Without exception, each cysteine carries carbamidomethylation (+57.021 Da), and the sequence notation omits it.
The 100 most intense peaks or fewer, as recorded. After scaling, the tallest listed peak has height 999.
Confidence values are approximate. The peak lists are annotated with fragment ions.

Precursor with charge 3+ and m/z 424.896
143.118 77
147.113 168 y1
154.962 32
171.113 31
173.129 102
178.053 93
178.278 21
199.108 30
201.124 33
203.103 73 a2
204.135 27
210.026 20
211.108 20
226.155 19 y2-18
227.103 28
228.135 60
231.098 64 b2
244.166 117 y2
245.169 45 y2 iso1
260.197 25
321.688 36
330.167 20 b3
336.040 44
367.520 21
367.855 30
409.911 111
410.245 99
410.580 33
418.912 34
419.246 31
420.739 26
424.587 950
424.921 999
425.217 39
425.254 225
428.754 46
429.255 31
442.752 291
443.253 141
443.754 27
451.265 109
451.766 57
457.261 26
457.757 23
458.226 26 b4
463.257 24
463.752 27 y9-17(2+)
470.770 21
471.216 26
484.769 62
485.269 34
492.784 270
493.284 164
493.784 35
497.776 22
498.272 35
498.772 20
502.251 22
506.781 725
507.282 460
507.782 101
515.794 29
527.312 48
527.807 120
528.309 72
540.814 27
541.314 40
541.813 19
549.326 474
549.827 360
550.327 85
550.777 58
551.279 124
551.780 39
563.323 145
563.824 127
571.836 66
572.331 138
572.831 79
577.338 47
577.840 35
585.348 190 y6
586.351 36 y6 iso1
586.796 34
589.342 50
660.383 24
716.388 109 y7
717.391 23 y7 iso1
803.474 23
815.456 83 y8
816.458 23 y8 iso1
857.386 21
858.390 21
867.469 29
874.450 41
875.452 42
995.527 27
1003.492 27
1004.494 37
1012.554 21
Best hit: TEVQVMGGARPK [0.99]
Modified residues: none
Calculated monoisotopic mass: 1271.6656 Da
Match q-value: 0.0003
Source protein: G-protein coupled receptor-associated sorting protein 2 (GPRASP2, Q96D09)
Residues: 76-87
Protein's organism: Homo sapiens

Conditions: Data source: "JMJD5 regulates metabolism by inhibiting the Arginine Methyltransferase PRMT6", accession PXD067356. Species listed for the study: Homo sapiens and Mus musculus. Experimental condition: genotype: JMJD5 catalytically dead mutant. Cleavage enzyme: trypsin. Instrument used: Orbitrap Fusion Lumos. Fragmentation used: HCD.